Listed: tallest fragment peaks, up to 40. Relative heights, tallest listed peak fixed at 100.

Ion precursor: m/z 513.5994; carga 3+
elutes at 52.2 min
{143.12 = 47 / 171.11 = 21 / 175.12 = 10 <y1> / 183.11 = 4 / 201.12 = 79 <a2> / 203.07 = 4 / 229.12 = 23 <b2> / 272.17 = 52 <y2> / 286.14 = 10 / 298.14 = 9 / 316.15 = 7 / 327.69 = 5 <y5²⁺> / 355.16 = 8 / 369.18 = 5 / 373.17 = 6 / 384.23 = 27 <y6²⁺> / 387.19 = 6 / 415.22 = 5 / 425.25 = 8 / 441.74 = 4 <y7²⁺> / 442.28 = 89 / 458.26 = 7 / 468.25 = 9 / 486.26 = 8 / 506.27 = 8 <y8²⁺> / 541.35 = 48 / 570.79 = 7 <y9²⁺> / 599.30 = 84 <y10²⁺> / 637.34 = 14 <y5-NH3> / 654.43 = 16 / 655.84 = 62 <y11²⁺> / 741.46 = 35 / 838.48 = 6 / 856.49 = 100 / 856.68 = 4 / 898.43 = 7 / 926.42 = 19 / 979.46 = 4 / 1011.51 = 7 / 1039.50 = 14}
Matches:
  DLLGEEDIPREPR (99%)
Formula: C65H107N19O24 | Theoretical neutral mass: 1537.7736 Da | Explained intensity: 42% | Bonds covered: 9 of 12 | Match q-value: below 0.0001 | From protein: Disks large homolog 4 (Dlg4, Q62108) | Protein positions: 300-312 | Measured neutral mass: 1537.776 Da | Order not fixed by the main ion series: D1-L2, P9-E11
Probable co-eluting peptide: AVDSLVPIGR, charge 2, m/z 513.80; its peaks: b2 171.11, b3 286.14, b4 373.17, y4 442.28, b5 486.26, y5 541.35, y6 654.43, y7 741.46, y8 856.49

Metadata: Biological source: Mus musculus. Sample conditions: strain: C57; material: sensorimotor cortex homogenate; treatment: alpha-synuclein preformed fibrils; time: 3 months post-injection; extract: phosphopeptide enrichment (PolyMAC). Digestion of the proteins employed trypsin. Acquisition: HCD on Orbitrap Fusion Lumos.